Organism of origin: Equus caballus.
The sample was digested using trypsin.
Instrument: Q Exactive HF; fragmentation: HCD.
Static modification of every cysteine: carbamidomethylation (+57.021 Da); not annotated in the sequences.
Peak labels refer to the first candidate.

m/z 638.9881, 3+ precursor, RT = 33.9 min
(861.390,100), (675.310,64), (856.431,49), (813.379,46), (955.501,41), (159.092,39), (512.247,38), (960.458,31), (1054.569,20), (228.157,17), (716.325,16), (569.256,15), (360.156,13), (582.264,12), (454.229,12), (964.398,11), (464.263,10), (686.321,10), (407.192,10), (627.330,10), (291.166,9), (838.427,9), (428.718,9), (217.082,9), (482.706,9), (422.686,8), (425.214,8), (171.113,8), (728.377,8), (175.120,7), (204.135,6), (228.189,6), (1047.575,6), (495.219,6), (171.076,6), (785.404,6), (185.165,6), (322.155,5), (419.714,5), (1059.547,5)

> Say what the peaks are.
861.390 y6, 675.310 y5, 856.431 b8, 955.501 b9, 159.092 imm. W, 512.247 y4, 960.458 y7, 1054.569 b10, 464.263 b5, 627.330 b6, 838.427 b8-H2O, 428.718 b8 2+, 422.686 y6-NH3 2+, 425.214 y3, 171.113 b2, 728.377 b7, 175.120 y1, 495.219 y4-NH3, 419.714 b8-H2O 2+

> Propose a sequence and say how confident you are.
AVVGHYTQVVWYSSYR
Estimated confidence: very strong, 99%
Lower-ranked matches: none in contention

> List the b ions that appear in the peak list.
b2, b5, b6, b7, b8, b9 and b10.

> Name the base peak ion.
The signal at m/z 861.390 is annotated y6: the last 6 residues (WYSSYR), charge 1+.

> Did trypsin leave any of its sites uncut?
None were missed.